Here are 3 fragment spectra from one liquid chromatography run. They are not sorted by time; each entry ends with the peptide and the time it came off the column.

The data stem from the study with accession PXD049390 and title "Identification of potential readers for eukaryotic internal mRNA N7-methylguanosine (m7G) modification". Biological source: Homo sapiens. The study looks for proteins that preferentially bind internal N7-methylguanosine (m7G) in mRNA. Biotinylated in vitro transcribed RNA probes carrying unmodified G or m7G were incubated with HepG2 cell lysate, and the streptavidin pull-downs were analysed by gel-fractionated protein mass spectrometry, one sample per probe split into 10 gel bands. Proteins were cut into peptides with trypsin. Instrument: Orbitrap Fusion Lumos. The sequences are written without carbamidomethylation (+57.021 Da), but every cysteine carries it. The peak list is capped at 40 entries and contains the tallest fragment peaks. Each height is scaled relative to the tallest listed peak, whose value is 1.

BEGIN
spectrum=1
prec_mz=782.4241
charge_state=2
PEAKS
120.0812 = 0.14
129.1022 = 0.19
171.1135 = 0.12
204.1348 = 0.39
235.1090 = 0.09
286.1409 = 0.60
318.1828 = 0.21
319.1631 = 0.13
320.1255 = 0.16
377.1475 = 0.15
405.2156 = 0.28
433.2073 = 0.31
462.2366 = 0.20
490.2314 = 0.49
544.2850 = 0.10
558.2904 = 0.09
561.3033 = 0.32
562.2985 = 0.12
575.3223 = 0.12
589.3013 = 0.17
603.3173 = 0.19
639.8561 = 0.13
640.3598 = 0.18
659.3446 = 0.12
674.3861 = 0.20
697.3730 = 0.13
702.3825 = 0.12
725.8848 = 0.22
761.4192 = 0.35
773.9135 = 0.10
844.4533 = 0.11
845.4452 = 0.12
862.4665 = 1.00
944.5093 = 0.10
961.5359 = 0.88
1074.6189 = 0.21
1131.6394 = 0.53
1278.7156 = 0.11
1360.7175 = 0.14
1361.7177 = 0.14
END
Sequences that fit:
1. IGDFGLVTSLKNDGK (almost certain, 99%)
Assigned peaks: 862.47 [y8+], 961.54 [y9+], 286.14 [b3+], 1131.64 [b11+], 490.23 [b5+], 204.13 [y2+], 761.42 [y7+], 561.30 [y5+], 433.21 [b4+], 405.22 [a4+], 725.88 [y14++], 318.18 [int(FGL)], 1074.62 [y10+], 674.39 [y6+], 462.24 [a5+], 129.10 [y1-H2O+], 603.32 [b6+], 640.36 [y12++ iso1], 320.13 [int(GDF)], 377.15 [int(GDFG)], 1361.72 [b13+ iso1], 1360.72 [b13+], 120.08 [Imm-F], 639.86 [y12++], 319.16 [y3+], 697.37 [y13++], 575.32 [a6+], 845.45 [y8-NH3+], 171.11 [b2+], 702.38 [b7+], 844.45 [y8-H2O+], 1278.72 [y12+], 773.91 [precursor-NH3++], 944.51 [y9-NH3+]
Recorded at 21.9 min

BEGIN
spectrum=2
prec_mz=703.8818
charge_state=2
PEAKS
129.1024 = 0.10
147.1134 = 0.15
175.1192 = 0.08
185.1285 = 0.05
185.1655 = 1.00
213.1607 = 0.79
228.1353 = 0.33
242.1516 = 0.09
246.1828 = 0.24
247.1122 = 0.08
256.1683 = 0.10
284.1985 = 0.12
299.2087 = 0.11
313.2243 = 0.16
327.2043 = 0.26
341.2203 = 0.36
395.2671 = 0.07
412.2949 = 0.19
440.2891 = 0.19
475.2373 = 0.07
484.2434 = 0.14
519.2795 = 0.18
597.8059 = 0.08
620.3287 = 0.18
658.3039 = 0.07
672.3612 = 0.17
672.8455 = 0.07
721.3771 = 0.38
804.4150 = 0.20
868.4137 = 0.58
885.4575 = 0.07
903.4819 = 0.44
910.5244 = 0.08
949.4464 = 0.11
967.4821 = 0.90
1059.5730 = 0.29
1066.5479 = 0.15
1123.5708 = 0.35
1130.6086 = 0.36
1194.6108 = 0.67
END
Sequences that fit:
1. VLAGVVM(+15.99)TTGTDVK (almost certain, 99%)
Assigned peaks: 185.17 [a2+], 967.48 [y9+], 213.16 [b2+], 1194.61 [y12+], 868.41 [y8+], 903.48 [y9-CH4SO+], 721.38 [y7+], 1130.61 [y12-CH4SO+], 341.22 [b4+], 1123.57 [y11+], 228.14 [int(AGV)], 1059.57 [y11-CH4SO+], 327.20 [int(AGVV)], 246.18 [y2+], 804.42 [y8-CH4SO+], 412.29 [a5+], 440.29 [b5+], 519.28 [y5+], 620.33 [y6+], 313.22 [a4+], 1066.55 [y10+], 147.11 [y1+], 484.24 [y9++], 284.20 [b3+], 129.10 [y1-H2O+], 256.17 [int(GVV)], 242.15 [int(LAG)], 597.81 [y12++], 247.11 [int(VM(+15.99))], 475.24 [y9-H2O++], 185.13 [int(LA)]
Recorded at 18.8 min

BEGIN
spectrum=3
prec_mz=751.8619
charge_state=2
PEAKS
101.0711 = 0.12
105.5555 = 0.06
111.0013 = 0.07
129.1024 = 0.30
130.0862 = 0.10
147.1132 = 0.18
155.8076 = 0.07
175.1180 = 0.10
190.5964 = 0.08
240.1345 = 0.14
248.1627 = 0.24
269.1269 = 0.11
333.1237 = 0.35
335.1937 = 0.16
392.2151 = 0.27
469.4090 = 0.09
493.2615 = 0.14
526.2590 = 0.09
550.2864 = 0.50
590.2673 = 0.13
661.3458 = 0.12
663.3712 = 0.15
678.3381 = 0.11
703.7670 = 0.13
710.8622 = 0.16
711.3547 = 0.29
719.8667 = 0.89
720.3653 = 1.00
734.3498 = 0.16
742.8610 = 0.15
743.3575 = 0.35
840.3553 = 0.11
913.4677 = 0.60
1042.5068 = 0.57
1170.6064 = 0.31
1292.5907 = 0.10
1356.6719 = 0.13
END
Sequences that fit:
1. M(+15.99)GQKEYSIGTGSTK (almost certain, 99%)
Assigned peaks: 720.37 [precursor-CH4SO++ iso1], 719.87 [precursor-CH4SO++], 913.47 [y9+], 1042.51 [y10+], 550.29 [y6+], 333.12 [b3+], 743.36 [precursor-NH3++], 1170.61 [y11+], 129.10 [y1-H2O+], 392.22 [y4+], 248.16 [y2+], 147.11 [y1+], 335.19 [y3+], 663.37 [y7+], 742.86 [precursor-H2O++], 493.26 [y5+], 590.27 [b5+], 101.07 [Imm-Q], 840.36 [b7+], 678.34 [y13++], 269.13 [b3-CH4SO+], 130.09 [y1-NH3+]
Recorded at 13.7 min